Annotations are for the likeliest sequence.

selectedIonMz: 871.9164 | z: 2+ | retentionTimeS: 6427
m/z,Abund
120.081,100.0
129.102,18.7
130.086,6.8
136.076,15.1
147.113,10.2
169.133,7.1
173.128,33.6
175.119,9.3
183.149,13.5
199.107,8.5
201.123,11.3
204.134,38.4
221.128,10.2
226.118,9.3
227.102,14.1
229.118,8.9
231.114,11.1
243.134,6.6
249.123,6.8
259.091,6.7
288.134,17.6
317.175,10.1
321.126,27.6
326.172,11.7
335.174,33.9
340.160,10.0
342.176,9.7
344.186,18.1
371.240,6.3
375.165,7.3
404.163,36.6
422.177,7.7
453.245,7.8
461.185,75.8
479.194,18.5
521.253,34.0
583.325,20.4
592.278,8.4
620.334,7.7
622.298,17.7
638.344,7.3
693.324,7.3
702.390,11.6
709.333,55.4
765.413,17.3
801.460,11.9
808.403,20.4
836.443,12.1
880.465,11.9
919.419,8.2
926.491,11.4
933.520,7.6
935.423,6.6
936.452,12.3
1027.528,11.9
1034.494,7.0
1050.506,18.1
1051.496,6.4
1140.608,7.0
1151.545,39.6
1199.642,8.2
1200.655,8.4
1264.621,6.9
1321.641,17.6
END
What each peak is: 120.08 [F immonium], 129.10 [y1-H2O+], 130.09 [y1-NH3+], 147.11 [y1+], 204.13 [y2+], 221.13 [internal FT-CO], 231.11 [internal FT-H2O], 249.12 [internal FT], 288.13 [internal TW], 321.13 [b2+], 335.17 [y3+], 342.18 [internal NQV], 375.17 [internal STW], 404.16 [b3-H2O+], 422.18 [b3+], 461.19 [b4-H2O+], 479.19 [b4+], 521.25 [y4+], 592.28 [b5+], 622.30 [y5+], 693.32 [b6+], 709.33 [y6+], 808.40 [y7+], 919.42 [y8-NH3+], 935.42 [b8+], 936.45 [y8+], 1034.49 [b9+], 1050.51 [y9+], 1151.55 [y10+], 1264.62 [y11+], 1321.64 [y12+]
Proposed peptide: (+42.01)-MFTGLTNQVSTWMGK (very high, 99%)
Elemental formula: C77H119N19O23S2
Precursor error: +0.9 ppm
Explained intensity: 65%
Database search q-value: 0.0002
Measured neutral mass: 1741.818 Da
Order not shown by the fragments: M1-F2

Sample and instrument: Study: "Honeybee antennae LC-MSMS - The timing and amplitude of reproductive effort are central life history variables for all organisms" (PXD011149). The sample was sourced from Apis mellifera. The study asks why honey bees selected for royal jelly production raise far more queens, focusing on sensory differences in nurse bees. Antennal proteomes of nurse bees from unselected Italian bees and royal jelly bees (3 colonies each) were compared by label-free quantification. Proteins were cut into peptides with trypsin. The instrument in this experiment was Q Exactive.